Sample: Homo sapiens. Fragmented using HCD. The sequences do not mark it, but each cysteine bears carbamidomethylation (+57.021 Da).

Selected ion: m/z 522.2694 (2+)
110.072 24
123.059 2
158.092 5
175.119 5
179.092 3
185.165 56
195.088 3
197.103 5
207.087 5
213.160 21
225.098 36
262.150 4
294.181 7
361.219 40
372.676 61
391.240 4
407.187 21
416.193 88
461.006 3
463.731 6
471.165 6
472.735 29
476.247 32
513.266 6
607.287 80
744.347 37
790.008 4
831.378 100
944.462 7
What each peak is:
| m/z | ion |
|---|---|
| 175.119 | y(1) |
| 262.150 | y(2) |
| 361.219 | y(3) |
| 476.247 | y(4) |
| 607.287 | y(5) |
| 744.347 | y(6) |
| 372.676 | y(6) 2+ |
| 831.378 | y(7) |
| 416.193 | y(7) 2+ |
| 944.462 | y(8) |
| 472.735 | y(8) 2+ |
| 213.160 | b(2) |
| 158.092 | y(1)-NH3 |
| 407.187 | y(7)-H2O 2+ |
| 463.731 | y(8)-H2O 2+ |
| 185.165 | a(2) |
| 513.266 | p-H2O 2+ |
| 197.103 | internal SH-CO |
| 207.087 | internal SH-H2O |
| 225.098 | internal SH |
| 471.165 | internal SHMD |
| 110.072 | imm H |
Matches:
1) VLSHMDVSR [0.99]
PTMs: none; Elemental formula: C43H74N14O14S; Calculated monoisotopic mass: 1042.5230 Da; Error: +1.2 ppm; Explained intensity: 96%; Observed mass: 1042.524 Da; Order taken from the database: none